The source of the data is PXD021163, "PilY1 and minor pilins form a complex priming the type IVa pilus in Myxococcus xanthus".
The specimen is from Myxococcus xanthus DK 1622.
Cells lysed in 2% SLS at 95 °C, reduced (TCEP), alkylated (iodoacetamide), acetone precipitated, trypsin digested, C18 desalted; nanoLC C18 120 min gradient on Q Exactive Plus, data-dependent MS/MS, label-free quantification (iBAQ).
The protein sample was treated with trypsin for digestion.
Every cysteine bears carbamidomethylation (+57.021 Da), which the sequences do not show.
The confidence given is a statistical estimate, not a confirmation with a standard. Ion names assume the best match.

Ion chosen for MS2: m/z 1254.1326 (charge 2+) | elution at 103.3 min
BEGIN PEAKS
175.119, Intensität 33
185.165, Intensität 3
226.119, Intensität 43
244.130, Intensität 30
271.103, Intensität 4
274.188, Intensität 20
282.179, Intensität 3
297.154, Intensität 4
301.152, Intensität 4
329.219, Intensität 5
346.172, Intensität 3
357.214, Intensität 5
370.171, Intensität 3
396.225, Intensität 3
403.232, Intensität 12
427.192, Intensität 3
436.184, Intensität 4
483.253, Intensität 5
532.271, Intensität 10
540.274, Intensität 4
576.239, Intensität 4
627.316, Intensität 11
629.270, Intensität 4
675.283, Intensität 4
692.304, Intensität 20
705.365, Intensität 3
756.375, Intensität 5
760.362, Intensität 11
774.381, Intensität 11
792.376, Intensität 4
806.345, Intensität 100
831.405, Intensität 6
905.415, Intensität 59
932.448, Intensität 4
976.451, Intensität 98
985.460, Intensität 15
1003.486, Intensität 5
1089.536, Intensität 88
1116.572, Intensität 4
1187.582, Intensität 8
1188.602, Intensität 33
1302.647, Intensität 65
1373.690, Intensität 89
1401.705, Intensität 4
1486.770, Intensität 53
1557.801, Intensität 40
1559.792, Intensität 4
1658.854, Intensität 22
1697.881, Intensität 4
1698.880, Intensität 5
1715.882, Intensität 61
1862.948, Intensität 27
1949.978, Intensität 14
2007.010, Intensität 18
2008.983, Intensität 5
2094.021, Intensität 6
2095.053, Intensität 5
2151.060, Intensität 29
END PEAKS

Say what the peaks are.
{"175.119": "y1 +R", "274.188": "y2 +V", "403.232": "y3 +E", "532.271": "y4 +E", "692.304": "y5 +C", "806.345": "y6 +N", "905.415": "y7 +V", "976.451": "y8 +A", "1089.536": "y9 +L", "1188.602": "y10 +V", "1302.647": "y11 +N", "1373.690": "y12 +A", "1486.770": "y13 +L", "1557.801": "y14 +A", "1658.854": "y15 +T", "1715.882": "y16 +G", "1862.948": "y17 +F", "1949.978": "y18 +S", "2007.010": "y19 +G", "2094.021": "y20 +S", "2151.060": "y21 +G", "244.130": "b3 +GSV", "357.214": "b4 +I", "675.283": "y5-NH3", "1697.881": "y16-H2O", "226.119": "b3-H2O", "396.225": "b5-H2O", "483.253": "b6-H2O", "540.274": "b7-H2O", "627.316": "b8-H2O", "774.381": "b9-H2O", "831.405": "b10-H2O", "932.448": "b11-H2O", "1003.486": "b12-H2O", "1116.572": "b13-H2O", "1401.705": "b16-NH3", "329.219": "a4", "1698.880": "y16-H2O isotope"}

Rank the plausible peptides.
1) GSVIGSGSFGTALANVLAVNCEEVR: secure, 99%